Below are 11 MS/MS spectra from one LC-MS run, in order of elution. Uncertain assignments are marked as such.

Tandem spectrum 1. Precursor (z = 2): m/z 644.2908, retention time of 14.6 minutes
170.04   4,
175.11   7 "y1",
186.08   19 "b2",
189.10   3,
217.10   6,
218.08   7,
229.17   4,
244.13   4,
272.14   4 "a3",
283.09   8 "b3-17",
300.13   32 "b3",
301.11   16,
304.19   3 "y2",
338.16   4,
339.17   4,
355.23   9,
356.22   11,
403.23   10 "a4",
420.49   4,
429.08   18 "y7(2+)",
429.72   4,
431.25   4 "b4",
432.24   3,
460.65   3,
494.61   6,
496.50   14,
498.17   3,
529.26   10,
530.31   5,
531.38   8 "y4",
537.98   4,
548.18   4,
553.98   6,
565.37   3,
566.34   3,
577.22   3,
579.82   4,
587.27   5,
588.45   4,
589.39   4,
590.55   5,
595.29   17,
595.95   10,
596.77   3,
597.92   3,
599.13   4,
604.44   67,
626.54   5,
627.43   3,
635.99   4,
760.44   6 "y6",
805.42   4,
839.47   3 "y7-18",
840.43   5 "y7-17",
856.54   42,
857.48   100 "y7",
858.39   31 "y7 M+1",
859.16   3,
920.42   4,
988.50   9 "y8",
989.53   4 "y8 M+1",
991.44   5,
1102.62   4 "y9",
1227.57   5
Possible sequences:
  ANNMPNDNIQ[Deamidated]R (good, 85%)
  ANNMPN[Deamidated]DNIQR (speculative, 10%)
Positional isomers that this scan does not fully resolve.

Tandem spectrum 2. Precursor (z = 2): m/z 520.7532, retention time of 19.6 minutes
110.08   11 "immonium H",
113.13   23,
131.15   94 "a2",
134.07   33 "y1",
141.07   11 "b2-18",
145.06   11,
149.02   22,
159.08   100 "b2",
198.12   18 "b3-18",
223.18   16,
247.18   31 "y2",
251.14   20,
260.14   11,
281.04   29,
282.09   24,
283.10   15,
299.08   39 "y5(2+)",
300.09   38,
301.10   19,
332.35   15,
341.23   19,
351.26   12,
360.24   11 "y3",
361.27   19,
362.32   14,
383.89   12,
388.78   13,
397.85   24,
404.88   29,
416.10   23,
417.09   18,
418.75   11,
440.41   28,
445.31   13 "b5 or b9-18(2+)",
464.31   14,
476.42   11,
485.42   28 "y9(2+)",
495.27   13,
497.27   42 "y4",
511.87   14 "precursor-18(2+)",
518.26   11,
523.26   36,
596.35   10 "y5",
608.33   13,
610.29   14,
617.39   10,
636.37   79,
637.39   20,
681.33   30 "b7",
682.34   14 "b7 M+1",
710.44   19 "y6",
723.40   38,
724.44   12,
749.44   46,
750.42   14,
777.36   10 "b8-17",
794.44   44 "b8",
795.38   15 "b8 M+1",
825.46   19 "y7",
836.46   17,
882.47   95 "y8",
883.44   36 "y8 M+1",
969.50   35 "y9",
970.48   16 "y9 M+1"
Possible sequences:
  ASGDNVHIID (firm, 99%)

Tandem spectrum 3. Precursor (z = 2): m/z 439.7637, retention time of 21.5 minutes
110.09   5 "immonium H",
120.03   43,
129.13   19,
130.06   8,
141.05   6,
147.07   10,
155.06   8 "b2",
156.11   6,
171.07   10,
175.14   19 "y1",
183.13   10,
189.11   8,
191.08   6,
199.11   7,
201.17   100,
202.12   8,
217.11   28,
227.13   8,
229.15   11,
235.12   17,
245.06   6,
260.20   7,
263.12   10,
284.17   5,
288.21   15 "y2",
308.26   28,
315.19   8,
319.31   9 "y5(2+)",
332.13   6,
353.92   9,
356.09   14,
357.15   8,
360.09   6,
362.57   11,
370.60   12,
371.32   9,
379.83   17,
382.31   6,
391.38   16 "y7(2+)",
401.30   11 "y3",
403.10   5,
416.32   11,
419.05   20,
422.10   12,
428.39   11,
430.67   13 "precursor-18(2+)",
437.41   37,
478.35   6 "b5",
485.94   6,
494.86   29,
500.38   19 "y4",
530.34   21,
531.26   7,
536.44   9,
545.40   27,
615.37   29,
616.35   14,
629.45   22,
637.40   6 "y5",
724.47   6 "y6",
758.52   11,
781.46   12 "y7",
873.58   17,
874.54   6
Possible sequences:
  PGSHVIIR (good, 90%)

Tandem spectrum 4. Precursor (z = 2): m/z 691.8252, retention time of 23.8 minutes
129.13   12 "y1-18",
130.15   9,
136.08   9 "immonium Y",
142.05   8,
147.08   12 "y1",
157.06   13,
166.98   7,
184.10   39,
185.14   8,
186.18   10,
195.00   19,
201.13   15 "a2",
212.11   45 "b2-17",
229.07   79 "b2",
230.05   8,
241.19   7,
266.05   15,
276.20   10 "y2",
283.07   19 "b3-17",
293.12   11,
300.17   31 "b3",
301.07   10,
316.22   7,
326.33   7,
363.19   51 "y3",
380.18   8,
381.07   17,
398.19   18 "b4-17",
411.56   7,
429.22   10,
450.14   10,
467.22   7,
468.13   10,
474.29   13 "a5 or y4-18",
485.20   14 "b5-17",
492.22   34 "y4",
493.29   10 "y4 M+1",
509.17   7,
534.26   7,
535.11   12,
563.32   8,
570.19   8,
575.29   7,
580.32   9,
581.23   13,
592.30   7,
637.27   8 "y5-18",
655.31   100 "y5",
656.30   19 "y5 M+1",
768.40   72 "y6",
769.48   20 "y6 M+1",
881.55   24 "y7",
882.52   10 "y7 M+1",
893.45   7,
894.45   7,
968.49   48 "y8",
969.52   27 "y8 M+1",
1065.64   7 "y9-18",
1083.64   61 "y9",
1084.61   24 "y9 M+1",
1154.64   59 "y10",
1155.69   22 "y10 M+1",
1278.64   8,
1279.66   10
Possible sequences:
  NNADSLIYQ[Deamidated]SEK (firm, 99%)

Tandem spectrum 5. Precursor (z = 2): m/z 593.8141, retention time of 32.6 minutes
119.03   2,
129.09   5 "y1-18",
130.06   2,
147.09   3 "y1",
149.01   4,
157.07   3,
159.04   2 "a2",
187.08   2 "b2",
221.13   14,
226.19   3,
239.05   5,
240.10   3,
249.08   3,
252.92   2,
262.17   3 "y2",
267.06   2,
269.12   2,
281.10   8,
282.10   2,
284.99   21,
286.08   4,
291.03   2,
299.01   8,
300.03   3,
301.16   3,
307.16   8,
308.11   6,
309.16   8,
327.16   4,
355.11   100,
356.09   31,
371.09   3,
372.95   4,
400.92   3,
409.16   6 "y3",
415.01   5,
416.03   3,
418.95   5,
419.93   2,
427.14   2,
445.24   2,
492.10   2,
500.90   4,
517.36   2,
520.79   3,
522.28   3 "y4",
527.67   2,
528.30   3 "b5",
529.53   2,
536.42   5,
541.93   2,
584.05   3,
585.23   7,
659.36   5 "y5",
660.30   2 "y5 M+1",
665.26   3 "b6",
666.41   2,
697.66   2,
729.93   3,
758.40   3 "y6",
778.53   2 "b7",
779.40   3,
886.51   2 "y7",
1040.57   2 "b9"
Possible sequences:
  DANKVHIFDK (good, 90%)

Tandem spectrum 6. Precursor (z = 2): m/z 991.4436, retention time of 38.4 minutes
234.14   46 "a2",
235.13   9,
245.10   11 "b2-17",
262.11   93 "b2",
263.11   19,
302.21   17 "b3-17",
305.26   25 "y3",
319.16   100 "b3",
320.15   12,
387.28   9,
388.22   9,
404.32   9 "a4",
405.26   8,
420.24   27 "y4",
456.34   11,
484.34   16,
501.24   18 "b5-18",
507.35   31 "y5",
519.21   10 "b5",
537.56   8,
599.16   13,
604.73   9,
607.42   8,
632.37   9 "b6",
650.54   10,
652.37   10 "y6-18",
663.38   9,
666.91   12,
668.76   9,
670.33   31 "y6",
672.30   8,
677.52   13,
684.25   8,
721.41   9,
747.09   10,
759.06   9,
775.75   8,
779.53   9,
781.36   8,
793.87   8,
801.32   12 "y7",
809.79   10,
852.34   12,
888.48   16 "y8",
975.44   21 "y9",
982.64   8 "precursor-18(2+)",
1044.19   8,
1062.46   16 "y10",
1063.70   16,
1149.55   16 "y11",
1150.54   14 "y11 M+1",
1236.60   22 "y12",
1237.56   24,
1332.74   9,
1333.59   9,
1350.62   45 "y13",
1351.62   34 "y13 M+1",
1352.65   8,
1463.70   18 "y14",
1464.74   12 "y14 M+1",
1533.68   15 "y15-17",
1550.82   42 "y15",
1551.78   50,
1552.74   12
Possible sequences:
  NFGISLNSSSSSMYSN[Deamidated]GTK (firm, 98%)

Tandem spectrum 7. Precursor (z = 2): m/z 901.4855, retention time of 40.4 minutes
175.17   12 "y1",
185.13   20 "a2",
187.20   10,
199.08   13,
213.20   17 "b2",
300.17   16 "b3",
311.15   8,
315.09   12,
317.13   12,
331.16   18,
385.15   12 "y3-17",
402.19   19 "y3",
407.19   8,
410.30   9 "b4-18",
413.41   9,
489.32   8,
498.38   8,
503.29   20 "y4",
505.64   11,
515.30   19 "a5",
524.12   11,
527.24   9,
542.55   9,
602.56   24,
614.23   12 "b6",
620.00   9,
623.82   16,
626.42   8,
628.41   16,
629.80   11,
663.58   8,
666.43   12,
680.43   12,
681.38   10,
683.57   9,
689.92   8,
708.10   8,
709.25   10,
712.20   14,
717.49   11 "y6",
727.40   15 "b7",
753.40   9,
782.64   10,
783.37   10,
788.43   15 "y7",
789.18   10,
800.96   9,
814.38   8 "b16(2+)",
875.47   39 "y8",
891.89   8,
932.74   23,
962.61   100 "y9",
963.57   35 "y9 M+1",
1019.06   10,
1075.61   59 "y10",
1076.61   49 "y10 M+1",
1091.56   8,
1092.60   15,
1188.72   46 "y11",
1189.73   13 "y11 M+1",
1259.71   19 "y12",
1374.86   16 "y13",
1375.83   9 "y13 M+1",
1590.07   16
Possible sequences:
  IVSQN[Deamidated]ALISSADVTNIR (good, 95%)

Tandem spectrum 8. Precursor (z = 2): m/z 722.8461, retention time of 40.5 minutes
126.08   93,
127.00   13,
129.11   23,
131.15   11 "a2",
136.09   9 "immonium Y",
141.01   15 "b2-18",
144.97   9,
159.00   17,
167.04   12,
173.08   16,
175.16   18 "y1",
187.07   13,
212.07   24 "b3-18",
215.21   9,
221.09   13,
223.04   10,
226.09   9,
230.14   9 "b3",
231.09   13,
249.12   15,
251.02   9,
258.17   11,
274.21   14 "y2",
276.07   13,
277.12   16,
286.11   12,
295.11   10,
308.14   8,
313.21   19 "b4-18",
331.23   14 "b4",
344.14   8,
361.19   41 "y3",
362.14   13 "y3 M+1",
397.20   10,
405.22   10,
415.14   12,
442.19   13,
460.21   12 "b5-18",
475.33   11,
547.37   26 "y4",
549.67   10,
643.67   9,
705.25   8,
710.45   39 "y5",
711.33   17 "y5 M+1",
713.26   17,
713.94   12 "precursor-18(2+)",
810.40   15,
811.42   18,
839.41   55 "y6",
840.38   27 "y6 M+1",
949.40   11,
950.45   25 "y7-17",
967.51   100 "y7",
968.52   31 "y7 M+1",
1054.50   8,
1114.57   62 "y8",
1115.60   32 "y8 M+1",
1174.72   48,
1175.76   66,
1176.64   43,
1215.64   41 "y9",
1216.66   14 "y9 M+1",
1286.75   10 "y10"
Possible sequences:
  GTATFQQ[Deamidated]YWSVR (good, 95%)

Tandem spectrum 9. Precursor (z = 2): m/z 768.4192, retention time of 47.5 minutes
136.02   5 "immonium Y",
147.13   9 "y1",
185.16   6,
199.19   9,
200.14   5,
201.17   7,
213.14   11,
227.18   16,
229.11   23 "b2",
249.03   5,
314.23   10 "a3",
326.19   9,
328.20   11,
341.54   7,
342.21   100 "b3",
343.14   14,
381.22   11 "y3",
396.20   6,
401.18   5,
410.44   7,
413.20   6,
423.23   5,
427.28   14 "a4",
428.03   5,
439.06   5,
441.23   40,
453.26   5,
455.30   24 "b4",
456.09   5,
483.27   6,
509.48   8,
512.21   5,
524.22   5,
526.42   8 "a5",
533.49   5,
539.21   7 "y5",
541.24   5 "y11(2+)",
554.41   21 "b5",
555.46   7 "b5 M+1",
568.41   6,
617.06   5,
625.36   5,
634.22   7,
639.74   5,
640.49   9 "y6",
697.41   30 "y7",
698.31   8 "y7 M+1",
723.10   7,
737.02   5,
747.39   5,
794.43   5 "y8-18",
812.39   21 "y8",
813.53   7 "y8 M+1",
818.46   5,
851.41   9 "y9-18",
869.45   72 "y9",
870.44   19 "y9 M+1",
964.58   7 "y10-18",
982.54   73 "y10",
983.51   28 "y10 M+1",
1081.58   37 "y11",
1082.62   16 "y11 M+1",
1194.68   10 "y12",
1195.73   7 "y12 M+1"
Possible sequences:
  IDLLVLGN[Deamidated]GTGTYAK (firm, 98%)

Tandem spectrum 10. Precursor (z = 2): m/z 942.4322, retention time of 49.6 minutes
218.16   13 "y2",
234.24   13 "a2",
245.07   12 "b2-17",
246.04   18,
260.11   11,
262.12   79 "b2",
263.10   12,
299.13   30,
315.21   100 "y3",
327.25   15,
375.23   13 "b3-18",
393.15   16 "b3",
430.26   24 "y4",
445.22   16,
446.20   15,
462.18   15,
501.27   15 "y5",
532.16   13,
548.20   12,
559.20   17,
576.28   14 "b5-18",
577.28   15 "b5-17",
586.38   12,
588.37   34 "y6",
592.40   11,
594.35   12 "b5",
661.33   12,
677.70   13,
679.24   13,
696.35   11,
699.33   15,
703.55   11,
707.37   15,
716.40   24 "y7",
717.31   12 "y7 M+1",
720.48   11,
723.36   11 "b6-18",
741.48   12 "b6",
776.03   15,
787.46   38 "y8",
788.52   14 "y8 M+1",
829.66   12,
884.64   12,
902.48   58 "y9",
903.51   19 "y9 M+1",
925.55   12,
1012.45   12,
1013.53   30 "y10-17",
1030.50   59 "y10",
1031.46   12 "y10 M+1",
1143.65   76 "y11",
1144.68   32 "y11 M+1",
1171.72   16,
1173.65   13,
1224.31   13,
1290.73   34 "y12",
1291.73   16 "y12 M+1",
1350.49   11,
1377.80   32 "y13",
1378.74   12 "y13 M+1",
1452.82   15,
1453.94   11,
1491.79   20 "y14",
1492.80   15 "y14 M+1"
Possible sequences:
  FNMNSFLQN[Deamidated]AQSADPAK (fair, 70%)
  FNMNSFLQNAQ[Deamidated]SADPAK (speculative, 25%)
Positional isomers that this scan does not fully resolve.

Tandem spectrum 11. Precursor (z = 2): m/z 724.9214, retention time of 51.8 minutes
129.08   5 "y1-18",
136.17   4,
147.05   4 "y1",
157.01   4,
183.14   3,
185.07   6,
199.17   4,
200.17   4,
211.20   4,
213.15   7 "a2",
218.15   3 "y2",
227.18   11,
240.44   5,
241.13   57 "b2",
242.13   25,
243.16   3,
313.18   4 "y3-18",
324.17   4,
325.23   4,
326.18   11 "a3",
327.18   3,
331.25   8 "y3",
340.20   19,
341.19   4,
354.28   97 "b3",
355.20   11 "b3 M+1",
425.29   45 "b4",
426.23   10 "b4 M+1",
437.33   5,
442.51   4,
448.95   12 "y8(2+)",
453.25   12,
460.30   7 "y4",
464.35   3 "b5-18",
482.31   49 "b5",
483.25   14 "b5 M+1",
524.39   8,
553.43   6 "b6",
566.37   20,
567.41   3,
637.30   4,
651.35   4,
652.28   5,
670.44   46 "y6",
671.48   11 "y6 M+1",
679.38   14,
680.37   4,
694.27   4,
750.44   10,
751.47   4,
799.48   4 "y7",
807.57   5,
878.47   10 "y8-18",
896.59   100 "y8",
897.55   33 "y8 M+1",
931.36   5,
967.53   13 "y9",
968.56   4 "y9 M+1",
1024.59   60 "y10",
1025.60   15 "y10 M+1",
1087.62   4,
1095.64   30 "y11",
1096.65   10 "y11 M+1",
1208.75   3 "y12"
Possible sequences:
  [Formyl]-LVLAGAPEPLEIAK (good, 90%)

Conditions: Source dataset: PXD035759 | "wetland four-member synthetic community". Digested with trypsin. Data were collected with HCD fragmentation on LTQ Orbitrap Elite. MS2 resolution: low (0.5 m/z tolerance).